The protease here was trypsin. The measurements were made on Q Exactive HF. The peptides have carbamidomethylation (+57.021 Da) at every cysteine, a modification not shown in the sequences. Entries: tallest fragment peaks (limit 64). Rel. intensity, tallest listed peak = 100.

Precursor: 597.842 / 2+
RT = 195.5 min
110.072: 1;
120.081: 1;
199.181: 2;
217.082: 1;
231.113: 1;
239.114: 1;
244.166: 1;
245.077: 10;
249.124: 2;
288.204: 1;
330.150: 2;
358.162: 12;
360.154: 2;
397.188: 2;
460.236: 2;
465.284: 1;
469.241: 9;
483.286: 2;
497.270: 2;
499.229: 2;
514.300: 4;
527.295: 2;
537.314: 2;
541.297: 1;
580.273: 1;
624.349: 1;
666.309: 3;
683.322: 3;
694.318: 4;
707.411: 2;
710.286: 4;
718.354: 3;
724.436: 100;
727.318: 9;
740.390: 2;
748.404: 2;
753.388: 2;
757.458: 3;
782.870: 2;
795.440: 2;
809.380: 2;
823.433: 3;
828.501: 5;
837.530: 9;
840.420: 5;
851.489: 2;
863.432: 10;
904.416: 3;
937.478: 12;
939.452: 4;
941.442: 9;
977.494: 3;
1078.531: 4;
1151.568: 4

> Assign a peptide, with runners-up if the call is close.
{"DELIPLPELR": 0.99}

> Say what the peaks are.
217.082 a2
245.077 b2
288.204 y2
358.162 b3
497.270 y4-NH3
514.300 y4
707.411 y6-NH3
724.436 y6

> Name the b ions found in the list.
b2 and b3.